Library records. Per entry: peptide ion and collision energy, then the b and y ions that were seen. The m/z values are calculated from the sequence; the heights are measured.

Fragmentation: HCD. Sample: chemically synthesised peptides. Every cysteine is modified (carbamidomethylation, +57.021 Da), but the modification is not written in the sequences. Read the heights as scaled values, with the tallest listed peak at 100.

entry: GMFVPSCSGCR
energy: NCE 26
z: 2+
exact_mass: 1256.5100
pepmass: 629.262
productMz: [175.119, 189.069, 335.150, 336.138, 392.171, 412.163, 435.206, 461.697, 479.203, 532.259, 535.231, 639.234, 726.266, 823.319, 922.387, 923.375, 1069.455]
int: [0.59, 4.67, 0.24, 45.24, 0.43, 23.71, 10.72, 5.54, 0.75, 0.23, 0.63, 0.79, 2.18, 100.00, 6.05, 1.73, 2.60]
annotation: ["y1", "b2", "y2", "b3", "y3", "y7²⁺", "b4", "y8²⁺", "y4", "b5", "y9²⁺", "y5", "y6", "y7", "y8", "b9", "y9"]

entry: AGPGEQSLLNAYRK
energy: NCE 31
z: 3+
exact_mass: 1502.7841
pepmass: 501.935
productMz: [129.066, 147.113, 226.119, 233.642, 269.161, 283.140, 303.214, 326.182, 382.724, 412.183, 439.266, 466.277, 482.782, 537.314, 546.812, 611.333, 627.273, 639.844, 651.357, 688.370, 716.881, 740.357, 764.441, 877.525, 964.557, 1092.616, 1278.680]
int: [14.77, 4.51, 1.39, 1.45, 7.42, 2.36, 3.41, 15.40, 12.87, 19.01, 5.35, 22.15, 10.28, 32.33, 20.15, 13.49, 2.31, 100.00, 88.35, 54.12, 20.54, 3.73, 35.27, 6.01, 15.38, 4.33, 1.92]
annotation: ["b2", "y1", "b3", "y3²⁺", "y4²⁺", "b4", "y2", "y5²⁺", "y6²⁺", "b5", "y7²⁺", "y3", "y8²⁺", "y4", "y9²⁺", "y10²⁺", "b7", "y11²⁺", "y5", "y12²⁺", "y13²⁺", "b8", "y6", "y7", "y8", "y9", "y11"]

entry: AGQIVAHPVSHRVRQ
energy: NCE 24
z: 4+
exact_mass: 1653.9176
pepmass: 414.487
productMz: [129.066, 147.076, 257.124, 279.677, 326.858, 339.190, 348.207, 370.208, 372.544, 391.723, 396.223, 402.246, 429.246, 441.257, 466.941, 469.277, 480.767, 489.783, 503.623, 509.627, 528.634, 558.313, 593.831, 643.365, 677.373, 699.907]
int: [29.91, 2.04, 17.81, 0.50, 11.94, 0.65, 0.53, 3.56, 20.58, 3.20, 24.66, 0.59, 68.31, 2.48, 99.12, 1.69, 0.54, 88.57, 49.49, 15.89, 100.00, 38.18, 75.73, 62.11, 0.72, 26.39]
annotation: ["b2", "y1", "b3", "y4²⁺", "y8³⁺", "b7²⁺", "y5²⁺", "b4", "y9³⁺", "y6²⁺", "y10³⁺", "y3", "y11³⁺", "y7²⁺", "y12³⁺", "b5", "b10²⁺", "y8²⁺", "b14³⁺", "y13³⁺", "y14³⁺", "y9²⁺", "y10²⁺", "y11²⁺", "b7", "y12²⁺"]

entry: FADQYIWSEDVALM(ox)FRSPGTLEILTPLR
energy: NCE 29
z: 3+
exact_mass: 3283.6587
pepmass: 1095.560
productMz: [175.119, 219.113, 334.140, 385.256, 462.198, 486.303, 625.262, 712.472, 726.930, 738.346, 800.464, 873.982, 924.425, 930.524, 966.043, 1015.577, 1073.090, 1137.612, 1181.128, 1209.720, 1274.167, 1296.752, 1330.709, 1412.241, 1476.270, 1533.784]
int: [3.08, 13.56, 15.27, 2.77, 16.60, 2.17, 25.56, 3.30, 3.16, 17.13, 8.04, 7.00, 5.54, 5.69, 14.97, 14.34, 11.32, 14.21, 50.39, 4.07, 100.00, 2.57, 42.80, 16.52, 2.22, 3.25]
annotation: ["y1", "b2", "b3", "y3", "b4", "y4", "b5", "y6", "y13²⁺", "b6", "y14²⁺", "y15²⁺", "b7", "y16²⁺", "y17²⁺", "y18²⁺", "y19²⁺", "y20²⁺", "y21²⁺", "y11", "y22²⁺", "y12", "y23²⁺", "y24²⁺", "y25²⁺", "y26²⁺"]

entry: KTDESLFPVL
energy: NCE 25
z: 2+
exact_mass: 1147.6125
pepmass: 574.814
productMz: [132.102, 230.150, 231.170, 328.223, 337.671, 345.177, 411.206, 459.732, 474.219, 475.292, 509.266, 561.251, 674.336, 821.404, 918.457, 1017.525]
int: [16.05, 0.36, 2.54, 57.76, 0.25, 0.56, 10.82, 51.37, 1.70, 7.79, 8.14, 0.97, 11.98, 100.00, 1.37, 20.59]
annotation: ["y1", "b2", "y2", "y3", "b6²⁺", "b3", "b7²⁺", "b8²⁺", "b4", "y4", "b9²⁺", "b5", "b6", "b7", "b8", "b9"]